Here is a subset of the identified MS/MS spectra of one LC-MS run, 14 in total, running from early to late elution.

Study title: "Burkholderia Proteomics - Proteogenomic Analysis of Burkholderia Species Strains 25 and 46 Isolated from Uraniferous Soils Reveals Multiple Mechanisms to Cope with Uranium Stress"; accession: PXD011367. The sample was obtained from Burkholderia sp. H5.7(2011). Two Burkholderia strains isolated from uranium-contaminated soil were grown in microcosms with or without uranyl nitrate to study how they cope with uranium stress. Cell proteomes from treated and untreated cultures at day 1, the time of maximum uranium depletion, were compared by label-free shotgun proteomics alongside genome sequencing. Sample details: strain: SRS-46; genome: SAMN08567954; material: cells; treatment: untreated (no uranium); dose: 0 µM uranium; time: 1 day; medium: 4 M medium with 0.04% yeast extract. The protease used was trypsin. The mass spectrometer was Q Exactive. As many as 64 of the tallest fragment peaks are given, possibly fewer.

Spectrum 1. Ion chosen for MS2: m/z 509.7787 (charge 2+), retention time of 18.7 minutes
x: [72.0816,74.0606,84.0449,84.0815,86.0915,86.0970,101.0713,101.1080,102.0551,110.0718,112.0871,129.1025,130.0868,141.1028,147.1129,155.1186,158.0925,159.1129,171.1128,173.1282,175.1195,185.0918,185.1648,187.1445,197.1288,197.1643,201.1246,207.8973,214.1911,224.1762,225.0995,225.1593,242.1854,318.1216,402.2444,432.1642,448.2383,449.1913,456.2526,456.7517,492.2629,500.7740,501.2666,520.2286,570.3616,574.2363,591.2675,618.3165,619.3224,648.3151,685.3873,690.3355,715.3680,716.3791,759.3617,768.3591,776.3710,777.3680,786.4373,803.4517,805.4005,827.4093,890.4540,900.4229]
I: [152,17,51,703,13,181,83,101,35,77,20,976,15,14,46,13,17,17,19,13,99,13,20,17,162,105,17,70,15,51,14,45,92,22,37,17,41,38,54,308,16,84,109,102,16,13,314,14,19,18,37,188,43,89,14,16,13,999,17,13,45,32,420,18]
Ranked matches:
1) KLSVAANC[Carbamidomethyl]R, 99%
Precursor mass error: +3.8 ppm
Matched intensity: 60%
Bond coverage: 7 of 8
Peak identities: {"777.3680": "y7", "84.0815": "Imm-K-NH3", "890.4540": "y8", "591.2675": "y5", "690.3355": "y6", "86.0970": "Imm-L/I", "72.0816": "Imm-V", "501.2666": "precursor-NH3++", "520.2286": "y4", "101.1080": "a1", "175.1195": "y1", "242.1854": "b2", "500.7740": "precursor-H2O++", "224.1762": "b2-H2O", "225.1593": "b2-NH3", "449.1913": "y3", "827.4093": "b8-NH3", "318.1216": "y2-NH3", "112.0871": "Imm-R-NH3", "171.1128": "VA internal", "432.1642": "y3-NH3", "158.0925": "y1-NH3", "201.1246": "LS internal", "570.3616": "b6", "214.1911": "a2", "759.3617": "y7-H2O", "574.2363": "y5-NH3", "173.1282": "LS-CO internal"}

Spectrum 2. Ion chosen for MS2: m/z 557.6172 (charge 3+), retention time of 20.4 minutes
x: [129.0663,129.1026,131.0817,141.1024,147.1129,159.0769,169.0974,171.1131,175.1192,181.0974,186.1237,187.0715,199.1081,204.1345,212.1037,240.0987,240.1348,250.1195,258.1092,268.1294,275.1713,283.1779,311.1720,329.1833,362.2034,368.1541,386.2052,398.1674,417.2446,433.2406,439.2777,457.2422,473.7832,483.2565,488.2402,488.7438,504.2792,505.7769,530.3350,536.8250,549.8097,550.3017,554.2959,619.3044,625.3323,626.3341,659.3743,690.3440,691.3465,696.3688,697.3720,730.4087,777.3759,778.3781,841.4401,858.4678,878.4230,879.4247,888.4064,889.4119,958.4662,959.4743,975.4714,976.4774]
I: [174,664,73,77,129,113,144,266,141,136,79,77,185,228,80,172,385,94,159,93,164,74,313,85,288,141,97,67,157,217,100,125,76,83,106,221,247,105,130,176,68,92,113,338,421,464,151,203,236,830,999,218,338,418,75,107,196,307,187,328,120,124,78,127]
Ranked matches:
1) AGEKPAAAPTSADAASAGK, 99%
Precursor mass error: +1.6 ppm
Matched intensity: 46%
Bond coverage: 17 of 18
Peak identities: {"696.3688": "b8", "129.1026": "y1-H2O", "625.3323": "b7", "240.1348": "PAA internal", "777.3759": "y9", "619.3044": "y7", "311.1720": "PAAA internal", "362.2034": "y4", "504.2792": "y6", "204.1345": "y2", "433.2406": "y5", "690.3440": "y8", "878.4230": "y10", "129.0663": "b2", "240.0987": "b3-H2O", "275.1713": "y3", "258.1092": "b3", "147.1129": "y1", "554.2959": "b6", "488.2402": "y11++", "386.2052": "b4", "483.2565": "b5", "186.1237": "y2-H2O", "975.4714": "y11"}

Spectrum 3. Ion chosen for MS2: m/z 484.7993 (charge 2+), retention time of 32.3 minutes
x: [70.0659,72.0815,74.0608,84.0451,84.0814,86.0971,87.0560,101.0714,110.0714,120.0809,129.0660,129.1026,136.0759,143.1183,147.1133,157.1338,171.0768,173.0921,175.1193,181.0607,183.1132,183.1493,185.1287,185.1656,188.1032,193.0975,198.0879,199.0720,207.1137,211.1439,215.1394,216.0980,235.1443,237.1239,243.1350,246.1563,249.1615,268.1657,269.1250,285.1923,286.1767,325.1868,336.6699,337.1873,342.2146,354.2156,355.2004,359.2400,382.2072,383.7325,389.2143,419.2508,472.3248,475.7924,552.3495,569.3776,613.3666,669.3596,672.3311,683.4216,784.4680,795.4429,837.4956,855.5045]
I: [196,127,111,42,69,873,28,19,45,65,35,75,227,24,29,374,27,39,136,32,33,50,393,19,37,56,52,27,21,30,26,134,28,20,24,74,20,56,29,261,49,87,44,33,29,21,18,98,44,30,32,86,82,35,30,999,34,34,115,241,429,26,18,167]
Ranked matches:
1) LATNPLLAR, 99%
Precursor mass error: +2.7 ppm
Matched intensity: 78%
Bond coverage: 8 of 8
Peak identities: {"569.3776": "y5", "86.0971": "Imm-L/I", "784.4680": "y7", "185.1287": "b2", "157.1338": "a2", "285.1923": "y5++", "683.4216": "y6", "70.0659": "Imm-P", "855.5045": "y8", "175.1193": "y1", "216.0980": "TN internal", "74.0608": "Imm-T", "359.2400": "y3", "325.1868": "NPL internal", "419.2508": "y8-H2O++", "472.3248": "y4", "246.1563": "y2", "268.1657": "b3-H2O", "198.0879": "TN-H2O internal", "183.1493": "PL-CO internal", "286.1767": "b3", "382.2072": "b4-H2O", "173.0921": "AT internal", "188.1032": "TN-CO internal", "475.7924": "precursor-H2O++", "383.7325": "y7-H2O++", "552.3495": "y5-NH3", "211.1439": "PL internal", "342.2146": "y6++", "87.0560": "Imm-N", "837.4956": "y8-H2O"}

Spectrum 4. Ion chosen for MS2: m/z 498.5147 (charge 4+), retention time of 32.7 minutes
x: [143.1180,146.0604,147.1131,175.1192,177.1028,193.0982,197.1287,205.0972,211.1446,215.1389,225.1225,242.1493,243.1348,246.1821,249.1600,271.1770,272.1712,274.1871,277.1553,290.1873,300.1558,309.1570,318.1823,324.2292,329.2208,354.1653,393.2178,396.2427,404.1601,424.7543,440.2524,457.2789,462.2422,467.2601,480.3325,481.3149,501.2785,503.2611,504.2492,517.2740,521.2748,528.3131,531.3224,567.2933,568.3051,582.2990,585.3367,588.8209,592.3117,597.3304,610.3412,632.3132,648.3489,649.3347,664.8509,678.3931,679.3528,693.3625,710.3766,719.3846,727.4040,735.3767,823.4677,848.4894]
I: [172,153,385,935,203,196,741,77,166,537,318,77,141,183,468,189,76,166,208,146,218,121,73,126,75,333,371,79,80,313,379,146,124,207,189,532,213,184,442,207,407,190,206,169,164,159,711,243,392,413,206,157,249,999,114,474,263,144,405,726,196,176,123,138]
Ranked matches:
1) EIELKDKLQNMGAQM[Oxidation]VK, 90%
Precursor mass error: +3.5 ppm
Matched intensity: 38%
Bond coverage: 7 of 16
Peak identities: {"649.3347": "y6", "585.3367": "y6-CH4SO", "215.1389": "a2", "504.2492": "y4-NH3", "597.3304": "b10-H2O++", "521.2748": "y4", "710.3766": "b6-H2O", "592.3117": "y5", "147.1131": "y1", "393.2178": "y3", "354.1653": "b3-H2O", "225.1225": "b2-H2O", "528.3131": "y5-CH4SO", "246.1821": "y2", "632.3132": "y6-NH3", "457.2789": "y4-CH4SO", "243.1348": "b2", "404.1601": "GAQM[Oxidation] internal", "329.2208": "y3-CH4SO"}

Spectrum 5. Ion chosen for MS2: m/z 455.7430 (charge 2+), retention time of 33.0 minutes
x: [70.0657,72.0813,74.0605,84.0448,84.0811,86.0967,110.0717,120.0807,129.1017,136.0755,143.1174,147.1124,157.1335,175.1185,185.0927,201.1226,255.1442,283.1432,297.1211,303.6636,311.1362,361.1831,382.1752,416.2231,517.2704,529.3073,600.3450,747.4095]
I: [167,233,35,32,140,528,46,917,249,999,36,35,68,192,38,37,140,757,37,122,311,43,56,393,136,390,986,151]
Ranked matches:
1) YFAIGSPR, 99%
Precursor mass error: +0.7 ppm
Matched intensity: 83%
Bond coverage: 5 of 7
Peak identities: {"136.0755": "Imm-Y", "600.3450": "y6", "120.0807": "Imm-F", "283.1432": "a2", "86.0967": "Imm-L/I", "416.2231": "y4", "529.3073": "y5", "311.1362": "b2", "175.1185": "y1", "70.0657": "Imm-P", "747.4095": "y7", "255.1442": "y2-NH3", "382.1752": "b3", "185.0927": "SP internal"}

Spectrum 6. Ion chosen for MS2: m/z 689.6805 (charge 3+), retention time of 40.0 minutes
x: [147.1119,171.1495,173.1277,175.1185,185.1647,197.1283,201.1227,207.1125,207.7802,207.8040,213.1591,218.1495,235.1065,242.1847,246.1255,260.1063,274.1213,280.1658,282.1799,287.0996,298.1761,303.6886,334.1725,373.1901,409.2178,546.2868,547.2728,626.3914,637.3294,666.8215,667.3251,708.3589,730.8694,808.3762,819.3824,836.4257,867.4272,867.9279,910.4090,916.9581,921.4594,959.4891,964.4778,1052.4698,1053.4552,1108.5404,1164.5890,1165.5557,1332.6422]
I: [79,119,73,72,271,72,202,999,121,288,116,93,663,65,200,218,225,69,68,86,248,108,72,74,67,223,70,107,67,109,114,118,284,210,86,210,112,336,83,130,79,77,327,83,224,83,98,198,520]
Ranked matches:
1) AYVC[Carbamidomethyl]LKPGQEINFEAEAK, 99%
Precursor mass error: +2.6 ppm
Matched intensity: 52%
Bond coverage: 9 of 17
Peak identities: {"207.1125": "a2", "235.1065": "b2", "1332.6422": "y12", "730.8694": "y13++", "274.1213": "C[Carbamidomethyl]L internal", "260.1063": "VC[Carbamidomethyl] internal", "808.3762": "y7", "201.1227": "y2-NH3", "246.1255": "C[Carbamidomethyl]L-CO internal", "916.9581": "y16++", "667.3251": "y12++ isotope", "867.4272": "y15++", "666.8215": "y12++", "218.1495": "y2", "147.1119": "y1", "921.4594": "y8", "373.1901": "VC[Carbamidomethyl]L internal", "334.1725": "b3", "547.2728": "y5", "242.1847": "LK internal"}

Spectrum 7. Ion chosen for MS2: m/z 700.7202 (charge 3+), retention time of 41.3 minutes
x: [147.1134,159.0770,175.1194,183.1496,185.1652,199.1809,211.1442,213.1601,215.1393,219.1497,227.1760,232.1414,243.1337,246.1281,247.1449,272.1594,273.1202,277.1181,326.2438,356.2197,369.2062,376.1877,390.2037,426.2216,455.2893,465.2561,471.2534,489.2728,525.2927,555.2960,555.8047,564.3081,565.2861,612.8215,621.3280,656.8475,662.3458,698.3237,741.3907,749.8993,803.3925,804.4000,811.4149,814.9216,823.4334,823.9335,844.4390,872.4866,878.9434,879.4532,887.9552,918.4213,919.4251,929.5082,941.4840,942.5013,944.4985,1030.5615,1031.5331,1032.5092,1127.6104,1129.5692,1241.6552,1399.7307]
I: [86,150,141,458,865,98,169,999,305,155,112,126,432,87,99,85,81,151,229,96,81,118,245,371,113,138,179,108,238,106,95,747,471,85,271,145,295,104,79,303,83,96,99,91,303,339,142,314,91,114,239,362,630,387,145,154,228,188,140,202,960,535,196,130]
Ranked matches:
1) VLLEFVSANPTGPLHVGHGR, 99%
Precursor mass error: +5.3 ppm
Matched intensity: 74%
Bond coverage: 16 of 19
Peak identities: {"213.1601": "b2", "1127.6104": "y11", "185.1652": "a2", "564.3081": "y11++", "183.1496": "PL-CO internal", "243.1337": "LE internal", "929.5082": "y9", "426.2216": "y4", "823.9335": "y16++ isotope", "872.4866": "y8", "215.1393": "LE-CO internal", "823.4334": "y16++", "749.8993": "y15++", "662.3458": "y6", "621.3280": "y12++", "390.2037": "LEF internal", "887.9552": "y17++", "525.2927": "y5", "326.2438": "b3", "944.4985": "y18++", "1241.6552": "y12", "1030.5615": "y10", "211.1442": "PL internal", "219.1497": "FV-CO internal", "277.1181": "EF internal", "159.0770": "SA internal", "656.8475": "y13++", "175.1194": "y1", "465.2561": "y9++", "1399.7307": "y14", "232.1414": "y2", "376.1877": "EFV internal", "455.2893": "b4", "227.1760": "LL internal", "489.2728": "LEFV internal", "247.1449": "FV internal", "199.1809": "LL-CO internal", "356.2197": "LLE internal", "814.9216": "y16-NH3++", "878.9434": "y17-H2O++", "612.8215": "y12-NH3++", "273.1202": "SAN internal", "741.3907": "y15-NH3++"}

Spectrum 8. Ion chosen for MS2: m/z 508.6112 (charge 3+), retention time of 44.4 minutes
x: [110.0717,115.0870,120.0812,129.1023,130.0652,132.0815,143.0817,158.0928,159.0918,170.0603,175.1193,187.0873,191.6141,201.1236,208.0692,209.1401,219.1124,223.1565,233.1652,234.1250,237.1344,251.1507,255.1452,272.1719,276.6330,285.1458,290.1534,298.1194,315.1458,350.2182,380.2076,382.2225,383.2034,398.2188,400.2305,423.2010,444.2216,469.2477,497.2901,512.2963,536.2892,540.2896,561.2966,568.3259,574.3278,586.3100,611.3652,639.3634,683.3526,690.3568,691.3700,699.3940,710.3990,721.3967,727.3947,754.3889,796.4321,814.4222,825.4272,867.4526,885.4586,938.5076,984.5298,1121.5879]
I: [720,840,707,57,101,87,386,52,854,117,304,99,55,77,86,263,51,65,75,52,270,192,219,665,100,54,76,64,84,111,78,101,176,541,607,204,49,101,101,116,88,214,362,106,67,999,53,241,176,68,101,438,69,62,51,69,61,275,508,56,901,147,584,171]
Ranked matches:
1) AAFLHVADIWQPR, 99%
Precursor mass error: +4.8 ppm
Matched intensity: 87%
Bond coverage: 11 of 12
Peak identities: {"586.3100": "y4", "885.4586": "y7", "159.0918": "Imm-W", "115.0870": "a2", "110.0717": "Imm-H", "120.0812": "Imm-F", "272.1719": "y2", "400.2305": "y3", "984.5298": "y8", "398.2188": "FLH internal", "825.4272": "b8", "699.3940": "y5", "143.0817": "b2", "561.2966": "y9++", "175.1193": "y1", "814.4222": "y6", "237.1344": "HV internal", "209.1401": "HV-CO internal", "639.3634": "b6", "255.1452": "y2-NH3", "540.2896": "b5", "423.2010": "HVAD internal", "251.1507": "LH internal", "383.2034": "y3-NH3", "1121.5879": "y9", "938.5076": "b9", "512.2963": "a5", "350.2182": "LHV internal", "382.2225": "y3-H2O", "497.2901": "FLHV internal", "691.3700": "y11++", "315.1458": "WQ internal", "290.1534": "b3", "710.3990": "b7", "223.1565": "LH-CO internal", "867.4526": "y7-H2O", "285.1458": "y4-NH3++", "611.3652": "a6", "158.0928": "y1-NH3", "219.1124": "AF internal"}

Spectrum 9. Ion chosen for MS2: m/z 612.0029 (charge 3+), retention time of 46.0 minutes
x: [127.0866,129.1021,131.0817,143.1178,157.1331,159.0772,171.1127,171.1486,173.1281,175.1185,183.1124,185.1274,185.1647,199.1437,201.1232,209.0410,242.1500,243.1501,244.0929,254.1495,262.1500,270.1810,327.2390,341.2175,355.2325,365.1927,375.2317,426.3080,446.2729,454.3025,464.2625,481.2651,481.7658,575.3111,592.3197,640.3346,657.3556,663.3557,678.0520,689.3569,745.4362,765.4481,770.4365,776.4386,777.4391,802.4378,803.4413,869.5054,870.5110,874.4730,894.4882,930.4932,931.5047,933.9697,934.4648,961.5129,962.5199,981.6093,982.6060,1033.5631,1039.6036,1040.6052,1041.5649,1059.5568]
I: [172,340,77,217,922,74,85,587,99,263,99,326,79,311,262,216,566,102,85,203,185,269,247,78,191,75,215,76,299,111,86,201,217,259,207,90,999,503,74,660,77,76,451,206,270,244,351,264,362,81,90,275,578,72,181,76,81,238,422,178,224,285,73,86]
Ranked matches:
1) AGVHVQALQGALNEAISR, 99%
Precursor mass error: +0.6 ppm
Matched intensity: 30%
Bond coverage: 14 of 17
Peak identities: {"689.3569": "y6", "242.1500": "GAL internal", "663.3557": "b7", "446.2729": "y4", "930.4932": "y9", "175.1185": "y1", "575.3111": "y5", "802.4378": "y7", "481.7658": "b10++ isotope", "375.2317": "y3", "592.3197": "b6", "776.4386": "b8", "481.2651": "b10++", "262.1500": "y2", "464.2625": "b5", "962.5199": "b10 isotope", "961.5129": "b10", "365.1927": "b4"}

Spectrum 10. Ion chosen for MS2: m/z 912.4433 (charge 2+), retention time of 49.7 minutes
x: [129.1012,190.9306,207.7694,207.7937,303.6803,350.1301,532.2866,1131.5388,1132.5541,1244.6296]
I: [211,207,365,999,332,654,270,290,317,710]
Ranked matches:
1) AYDMVLNGWEIGGGSVR, 90%
Precursor mass error: +2.6 ppm
Matched intensity: 44%
Bond coverage: 4 of 16
Peak identities: {"1244.6296": "y12", "350.1301": "b3", "1131.5388": "y11", "532.2866": "y6"}

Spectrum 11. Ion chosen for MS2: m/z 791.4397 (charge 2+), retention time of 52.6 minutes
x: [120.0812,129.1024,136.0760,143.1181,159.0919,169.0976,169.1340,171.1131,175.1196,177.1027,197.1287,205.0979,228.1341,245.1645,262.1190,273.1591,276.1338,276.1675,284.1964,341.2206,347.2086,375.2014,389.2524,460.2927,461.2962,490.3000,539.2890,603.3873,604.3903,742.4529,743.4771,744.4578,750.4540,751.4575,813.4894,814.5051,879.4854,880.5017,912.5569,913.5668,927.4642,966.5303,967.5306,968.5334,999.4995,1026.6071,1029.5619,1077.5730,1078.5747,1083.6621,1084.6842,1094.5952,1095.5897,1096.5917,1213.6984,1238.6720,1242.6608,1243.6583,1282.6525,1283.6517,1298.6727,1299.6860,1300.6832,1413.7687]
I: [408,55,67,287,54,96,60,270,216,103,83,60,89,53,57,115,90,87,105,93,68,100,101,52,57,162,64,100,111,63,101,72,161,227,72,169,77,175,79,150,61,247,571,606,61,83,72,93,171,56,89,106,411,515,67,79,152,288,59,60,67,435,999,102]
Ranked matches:
1) GLIGFQSEFLTLTR, 99%
Precursor mass error: +5.4 ppm
Matched intensity: 26%
Bond coverage: 12 of 13
Peak identities: {"120.0812": "Imm-F", "143.1181": "a2", "171.1131": "b2", "966.5303": "y8", "175.1196": "y1", "490.3000": "y4", "750.4540": "y6", "1094.5952": "y9", "284.1964": "b3", "389.2524": "y3", "603.3873": "y5", "341.2206": "b4", "1077.5730": "y9-NH3", "276.1675": "y2", "879.4854": "y7", "1298.6727": "y11", "539.2890": "y9-NH3++"}

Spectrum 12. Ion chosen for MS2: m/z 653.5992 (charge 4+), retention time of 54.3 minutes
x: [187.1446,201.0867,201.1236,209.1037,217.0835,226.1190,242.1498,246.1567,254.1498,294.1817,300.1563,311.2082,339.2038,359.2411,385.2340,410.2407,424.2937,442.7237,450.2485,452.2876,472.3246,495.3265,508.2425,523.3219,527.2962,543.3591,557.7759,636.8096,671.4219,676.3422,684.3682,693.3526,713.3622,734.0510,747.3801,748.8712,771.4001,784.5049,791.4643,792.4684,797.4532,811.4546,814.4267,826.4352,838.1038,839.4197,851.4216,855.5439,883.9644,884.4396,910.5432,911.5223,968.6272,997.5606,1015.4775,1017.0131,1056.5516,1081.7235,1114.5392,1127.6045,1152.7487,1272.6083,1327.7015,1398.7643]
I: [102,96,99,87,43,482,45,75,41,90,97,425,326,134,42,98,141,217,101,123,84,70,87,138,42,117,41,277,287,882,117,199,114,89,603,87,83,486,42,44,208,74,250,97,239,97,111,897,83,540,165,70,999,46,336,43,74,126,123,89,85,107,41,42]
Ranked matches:
1) VAELDRLISTQLSAVMHAPEFQR, 99%
Precursor mass error: +3.4 ppm
Matched intensity: 45%
Bond coverage: 15 of 22
Peak identities: {"676.3422": "y5", "747.3801": "y6", "884.4396": "y7", "1015.4775": "y8", "636.8096": "y11++", "814.4267": "y21+++", "838.1038": "y22+++", "442.7237": "y7++", "797.4532": "b7", "693.3526": "y12++", "910.5432": "b8", "1114.5392": "y9", "684.3682": "b6", "851.4216": "y15++", "1272.6083": "y11", "450.2485": "y3", "201.1236": "IS internal", "300.1563": "b3", "201.0867": "AE internal", "209.1037": "HA internal", "508.2425": "y8++", "748.8712": "y13-NH3++", "771.4001": "y20+++", "997.5606": "b9", "242.1498": "QL internal", "557.7759": "y9++"}

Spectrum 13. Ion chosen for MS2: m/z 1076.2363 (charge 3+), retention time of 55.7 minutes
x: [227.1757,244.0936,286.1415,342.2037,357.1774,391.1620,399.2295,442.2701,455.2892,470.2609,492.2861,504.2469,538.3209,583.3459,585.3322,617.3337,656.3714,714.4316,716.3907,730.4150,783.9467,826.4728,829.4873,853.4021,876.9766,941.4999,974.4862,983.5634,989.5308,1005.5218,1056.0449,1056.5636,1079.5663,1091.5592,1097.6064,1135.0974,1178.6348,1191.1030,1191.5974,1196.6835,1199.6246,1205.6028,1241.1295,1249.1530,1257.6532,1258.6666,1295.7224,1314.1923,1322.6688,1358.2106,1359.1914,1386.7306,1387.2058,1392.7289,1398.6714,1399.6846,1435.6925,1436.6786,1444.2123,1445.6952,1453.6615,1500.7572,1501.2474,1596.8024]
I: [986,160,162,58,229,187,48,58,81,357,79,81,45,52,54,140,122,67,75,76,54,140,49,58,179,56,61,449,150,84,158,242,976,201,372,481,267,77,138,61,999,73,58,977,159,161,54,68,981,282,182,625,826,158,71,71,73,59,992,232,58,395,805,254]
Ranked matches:
1) LLIDGAFVESATNEWRDIVNPATQQVLAR, 99%
Precursor mass error: +2.7 ppm
Matched intensity: 65%
Bond coverage: 15 of 28
Peak identities: {"1199.6246": "y21++", "1444.2123": "y26++", "227.1757": "b2", "1322.6688": "y23++", "1249.1530": "y22++", "1501.2474": "y27++ isotope", "1386.7306": "y25++", "1135.0974": "y20++", "983.5634": "y9", "1500.7572": "y27++", "1097.6064": "y10", "1358.2106": "y24++", "357.1774": "IDGA internal", "1091.5592": "y19++", "391.1620": "DGAF internal", "286.1415": "IDG internal", "244.0936": "NE internal", "1056.0449": "y18++", "1191.5974": "y21-NH3++ isotope", "1005.5218": "y17++", "455.2892": "b4", "492.2861": "y9++", "1191.1030": "y21-NH3++", "730.4150": "b7", "1435.6925": "y26-NH3++", "714.4316": "y6", "1196.6835": "y11", "342.2037": "LID internal", "583.3459": "b6", "829.4873": "b8", "399.2295": "y7-H2O++"}

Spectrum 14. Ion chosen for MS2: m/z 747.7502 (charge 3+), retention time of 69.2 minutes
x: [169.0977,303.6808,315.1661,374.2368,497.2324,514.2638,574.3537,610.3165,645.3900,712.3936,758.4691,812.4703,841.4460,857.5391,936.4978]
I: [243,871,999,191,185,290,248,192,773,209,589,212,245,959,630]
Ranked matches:
1) QASGAVIVDVEDTVVLATVVGAK, 90%
Precursor mass error: +1.1 ppm
Matched intensity: 68%
Bond coverage: 7 of 22
Peak identities: {"315.1661": "SGAV internal", "857.5391": "y9", "645.3900": "y7", "758.4691": "y8", "514.2638": "b6", "574.3537": "y6", "841.4460": "b9", "610.3165": "b7-NH3", "374.2368": "y4", "497.2324": "b6-NH3"}